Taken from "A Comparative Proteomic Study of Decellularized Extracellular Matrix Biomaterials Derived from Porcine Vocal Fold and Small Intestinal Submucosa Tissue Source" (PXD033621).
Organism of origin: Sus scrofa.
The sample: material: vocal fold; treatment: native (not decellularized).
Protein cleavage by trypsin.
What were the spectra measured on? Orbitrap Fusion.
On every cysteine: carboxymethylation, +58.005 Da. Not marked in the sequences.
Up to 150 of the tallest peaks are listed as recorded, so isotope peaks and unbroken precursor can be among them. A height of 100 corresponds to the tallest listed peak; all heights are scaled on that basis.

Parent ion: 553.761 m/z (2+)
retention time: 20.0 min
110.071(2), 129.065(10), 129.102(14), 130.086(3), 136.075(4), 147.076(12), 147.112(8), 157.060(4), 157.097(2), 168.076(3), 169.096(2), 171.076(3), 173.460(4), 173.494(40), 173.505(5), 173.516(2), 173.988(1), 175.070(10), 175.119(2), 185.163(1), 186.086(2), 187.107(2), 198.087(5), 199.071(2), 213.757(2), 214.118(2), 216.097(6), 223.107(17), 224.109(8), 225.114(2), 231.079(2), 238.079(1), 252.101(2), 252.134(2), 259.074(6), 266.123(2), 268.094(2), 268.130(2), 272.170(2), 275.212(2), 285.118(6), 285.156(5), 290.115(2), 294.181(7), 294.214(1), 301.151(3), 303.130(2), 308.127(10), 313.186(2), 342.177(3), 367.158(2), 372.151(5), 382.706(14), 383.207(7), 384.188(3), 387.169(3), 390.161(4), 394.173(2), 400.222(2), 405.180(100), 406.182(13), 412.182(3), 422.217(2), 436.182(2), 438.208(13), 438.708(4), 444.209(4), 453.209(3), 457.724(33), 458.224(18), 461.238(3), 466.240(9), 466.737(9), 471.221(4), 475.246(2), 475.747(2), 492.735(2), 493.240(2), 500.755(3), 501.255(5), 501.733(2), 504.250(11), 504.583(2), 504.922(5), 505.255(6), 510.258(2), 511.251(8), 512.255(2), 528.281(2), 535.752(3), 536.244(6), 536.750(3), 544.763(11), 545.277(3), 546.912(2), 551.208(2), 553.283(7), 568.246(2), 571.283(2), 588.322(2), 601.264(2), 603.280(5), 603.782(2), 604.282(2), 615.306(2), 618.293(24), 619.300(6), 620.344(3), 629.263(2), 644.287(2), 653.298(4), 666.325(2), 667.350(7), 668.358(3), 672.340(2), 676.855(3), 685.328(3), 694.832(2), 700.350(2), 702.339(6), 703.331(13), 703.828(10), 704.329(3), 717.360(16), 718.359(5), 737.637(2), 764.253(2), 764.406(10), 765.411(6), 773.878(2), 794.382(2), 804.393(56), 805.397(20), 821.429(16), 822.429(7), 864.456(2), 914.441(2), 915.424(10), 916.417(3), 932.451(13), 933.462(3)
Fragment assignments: 147.11 y1 +K; 308.13 y2 +C; 405.18 y3 +P; 504.25 y4 +V; 618.29 y5 +N; 717.36 y6 +V; 804.39 y7 +S; 932.45 y8 +Q; 175.07 b2 +SS; 303.13 b3 +Q; 390.16 b4 +S; 603.28 b6 +VN; 702.34 b7 +V; 129.10 y1-18; 130.09 y1-17; 290.12 y2-18; 387.17 y3-18; 601.26 y5-17; 914.44 y8-18; 915.42 y8-17; 457.72 y8-18^2; 501.73 y9-17^2; 157.06 b2-18; 285.12 b3-18; 372.15 b4-18; 471.22 b5-18; 147.08 a2; 544.76 prec-18^2; 169.10 int SV-18; 187.11 int SV; 198.09 int SQ-18; 214.12 int VN; 216.10 int SQ; 231.08 int PC-28; 259.07 int PC; 301.15 int SVN; 313.19 int VNV; 400.22 int SVNV; 406.18 y3 13C; 458.22 y8-18^2 13C; 505.26 y4 13C; 604.28 b6 13C; 619.30 y5 13C; 718.36 y6 13C; 805.40 y7 13C; 933.46 y8 13C
Top hit: SSQSVNVPCK
P(correct): 99%
Modified residues: only the fixed ones; Calculated monoisotopic mass: 1105.5074 Da; Matched intensity: 55%; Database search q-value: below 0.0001; Observed mass: 1105.507 Da